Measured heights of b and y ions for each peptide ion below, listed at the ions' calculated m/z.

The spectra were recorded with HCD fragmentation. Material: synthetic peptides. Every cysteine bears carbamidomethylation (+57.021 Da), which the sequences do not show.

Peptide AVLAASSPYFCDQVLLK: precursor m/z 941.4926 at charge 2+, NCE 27
[
1. 147.113 : 60 (y1)
2. 171.113 : 120 (b2)
3. 260.197 : 60 (y2)
4. 284.197 : 320 (b3)
5. 355.234 : 270 (b4)
6. 373.281 : 60 (y3)
7. 426.271 : 140 (b5)
8. 472.349 : 30 (y4)
9. 513.303 : 70 (b6)
10. 600.408 : 40 (y5)
11. 641.829 : 130 (y10++)
12. 685.345 : 70 (y11++)
13. 715.435 : 20 (y6)
14. 799.898 : 20 (y14++)
15. 875.466 : 80 (y7)
16. 1022.534 : 110 (y8)
17. 1185.597 : 60 (y9)
18. 1282.650 : 999 (y10)
19. 1369.682 : 300 (y11)
20. 1456.714 : 360 (y12)
21. 1509.704 : 50 (b14)
22. 1527.751 : 200 (y13)
23. 1598.788 : 100 (y14)
24. 1711.872 : 20 (y15)
]

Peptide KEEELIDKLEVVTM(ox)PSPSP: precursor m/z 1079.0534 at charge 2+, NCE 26
[
1. 116.071 : 40 (y1)
2. 300.155 : 659 (y3)
3. 387.187 : 90 (y4)
4. 484.240 : 999 (y5)
5. 516.230 : 90 (b4)
6. 629.314 : 90 (b5)
7. 631.276 : 250 (y6)
8. 732.323 : 250 (y7)
9. 742.398 : 150 (b6)
10. 763.919 : 80 (b13++)
11. 831.392 : 210 (y8)
12. 837.437 : 210 (b14++)
13. 857.425 : 170 (b7)
14. 885.963 : 60 (y16++)
15. 929.479 : 350 (b16++)
16. 930.460 : 70 (y9)
17. 978.006 : 90 (b17++)
18. 985.520 : 80 (b8)
19. 1021.522 : 579 (b18++)
20. 1059.503 : 60 (y10)
21. 1098.604 : 120 (b9)
22. 1227.647 : 160 (b10)
23. 1300.682 : 50 (y12)
24. 1326.715 : 200 (b11)
25. 1415.709 : 60 (y13)
26. 1425.784 : 220 (b12)
]

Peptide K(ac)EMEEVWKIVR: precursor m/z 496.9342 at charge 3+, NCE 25
[
1. 175.119 : 30 (y1)
2. 258.187 : 30 (y4++)
3. 274.187 : 20 (y2)
4. 300.155 : 170 (b2)
5. 351.227 : 80 (y5++)
6. 387.271 : 110 (y3)
7. 400.761 : 80 (y6++)
8. 431.196 : 30 (b3)
9. 465.282 : 90 (y7++)
10. 515.366 : 130 (y4)
11. 529.803 : 110 (y8++)
12. 560.238 : 30 (b4)
13. 595.324 : 999 (y9++)
14. 659.845 : 440 (y10++)
15. 689.281 : 70 (b5)
16. 701.446 : 100 (y5)
17. 788.349 : 50 (b6)
18. 800.514 : 30 (y6)
19. 929.557 : 20 (y7)
20. 974.429 : 10 (b7)
21. 1058.599 : 10 (y8)
]

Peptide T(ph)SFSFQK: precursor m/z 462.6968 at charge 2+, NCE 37
[
1. 147.113 : 529 (y1)
2. 275.171 : 340 (y2)
3. 328.674 : 50 (y5++)
4. 422.240 : 340 (y3)
5. 509.272 : 999 (y4)
6. 656.340 : 310 (y5)
7. 743.372 : 420 (y6)
]

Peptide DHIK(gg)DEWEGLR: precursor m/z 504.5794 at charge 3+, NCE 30
[
1. 175.119 : 170 (y1)
2. 237.637 : 10 (y4++)
3. 253.093 : 480 (b2)
4. 288.203 : 40 (y2)
5. 304.661 : 20 (b4++)
6. 330.677 : 40 (y5++)
7. 345.224 : 799 (y3)
8. 362.175 : 30 (b5++)
9. 366.177 : 210 (b3)
10. 426.696 : 20 (b6++)
11. 474.267 : 999 (y4)
12. 519.736 : 80 (b7++)
13. 573.781 : 60 (y8++)
14. 584.257 : 40 (b8++)
15. 608.315 : 60 (b4)
16. 630.323 : 70 (y9++)
17. 660.346 : 380 (y5)
18. 723.342 : 50 (b5)
19. 789.389 : 80 (y6)
20. 852.385 : 130 (b6)
21. 904.416 : 100 (y7)
22. 1038.464 : 60 (b7)
]

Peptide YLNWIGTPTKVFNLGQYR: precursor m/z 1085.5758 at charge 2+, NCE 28
[
1. 391.198 : 500 (b3)
2. 577.277 : 500 (b4)
3. 690.361 : 166 (b5)
4. 797.441 : 166 (y14++)
5. 890.481 : 333 (y15++)
6. 897.458 : 333 (y7)
7. 947.502 : 500 (y16++)
8. 996.526 : 166 (y8)
9. 1322.722 : 999 (y11)
10. 1480.791 : 999 (y13)
11. 1593.875 : 166 (y14)
]